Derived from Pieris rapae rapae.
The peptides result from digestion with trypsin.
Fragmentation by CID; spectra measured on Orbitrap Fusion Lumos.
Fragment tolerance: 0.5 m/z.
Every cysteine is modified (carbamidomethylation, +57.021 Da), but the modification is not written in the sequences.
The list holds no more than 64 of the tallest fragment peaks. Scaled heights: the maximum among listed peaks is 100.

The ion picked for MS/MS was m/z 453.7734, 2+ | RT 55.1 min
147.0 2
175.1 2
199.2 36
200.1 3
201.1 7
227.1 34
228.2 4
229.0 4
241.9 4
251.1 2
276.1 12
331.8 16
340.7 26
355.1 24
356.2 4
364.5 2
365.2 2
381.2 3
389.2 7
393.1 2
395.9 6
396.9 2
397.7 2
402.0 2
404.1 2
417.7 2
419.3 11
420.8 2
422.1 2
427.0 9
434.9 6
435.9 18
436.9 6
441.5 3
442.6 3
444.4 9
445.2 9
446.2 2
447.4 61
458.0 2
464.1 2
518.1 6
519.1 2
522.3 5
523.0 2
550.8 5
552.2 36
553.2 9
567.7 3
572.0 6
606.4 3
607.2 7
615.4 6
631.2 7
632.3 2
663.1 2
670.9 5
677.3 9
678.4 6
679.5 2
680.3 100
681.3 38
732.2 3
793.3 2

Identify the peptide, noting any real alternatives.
{"LIQYLTR": "99%"}

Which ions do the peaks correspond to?
680.3 y5; 681.3 y5 isotope; 199.2 a2; 552.2 y4; 227.1 b2; 340.7 y5²⁺; 355.1 b3; 331.8 y5-H2O²⁺; 276.1 y2; 553.2 y4 isotope; 389.2 y3; 631.2 b5; 518.1 b4; 356.2 b3 isotope; 793.3 y6; 519.1 b4 isotope; 175.1 y1; 632.3 b5 isotope

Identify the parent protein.
Uncharacterized protein (PIBRA_LOCUS841, A0A9P0SNK0, Pieris brassicae), residues 58 to 64 (not unique: other genes encoding it, 2).

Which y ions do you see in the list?
y1, y2, y3, y4, y5 and y6.